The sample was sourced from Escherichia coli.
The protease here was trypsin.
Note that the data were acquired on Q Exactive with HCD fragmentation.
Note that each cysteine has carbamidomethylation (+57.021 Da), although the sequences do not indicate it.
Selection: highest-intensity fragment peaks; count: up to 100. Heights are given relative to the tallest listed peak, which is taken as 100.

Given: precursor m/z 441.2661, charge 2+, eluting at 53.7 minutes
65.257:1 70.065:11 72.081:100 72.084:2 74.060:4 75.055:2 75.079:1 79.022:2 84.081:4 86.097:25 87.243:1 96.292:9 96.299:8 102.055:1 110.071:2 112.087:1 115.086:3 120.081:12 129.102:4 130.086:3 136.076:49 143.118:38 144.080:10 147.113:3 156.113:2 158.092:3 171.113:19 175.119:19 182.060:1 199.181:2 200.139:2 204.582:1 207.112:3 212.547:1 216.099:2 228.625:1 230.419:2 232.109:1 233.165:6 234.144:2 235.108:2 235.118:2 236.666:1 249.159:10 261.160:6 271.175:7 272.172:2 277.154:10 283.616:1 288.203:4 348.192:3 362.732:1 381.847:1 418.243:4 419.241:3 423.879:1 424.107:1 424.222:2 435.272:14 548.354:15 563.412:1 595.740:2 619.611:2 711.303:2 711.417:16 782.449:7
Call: VAYLFLR (confidence 99%)
Modified residues: none | Backbone bonds with an ion: 6 of 6 | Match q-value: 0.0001 | From protein: Bifunctional glutamine synthetase adenylyltransferase/adenylyl-removing enzyme (glnE, Q8XBM3) | Order not shown by the fragments: none
Fragment annotation: 72.081 (imm(V)) | 136.076 (imm(Y)) | 143.118 (a2+) | 86.097 (imm(L/I)) | 171.113 (b2+) | 175.119 (y1+) | 711.417 (y5+) | 548.354 (y4+) | 435.272 (y3+) | 120.081 (imm(F)) | 249.159 (internal YL-CO) | 277.154 (internal YL) | 271.175 (y2-NH3+) | 782.449 (y6+) | 233.165 (internal LF-CO) | 261.160 (internal LF) | 418.243 (y3-NH3+) | 288.203 (y2+) | 207.112 (internal AY-CO) | 158.092 (y1-NH3+) | 348.192 (internal AYL) | 424.222 (internal YLF) | 235.108 (internal AY) | 112.087 (imm(R-NH3))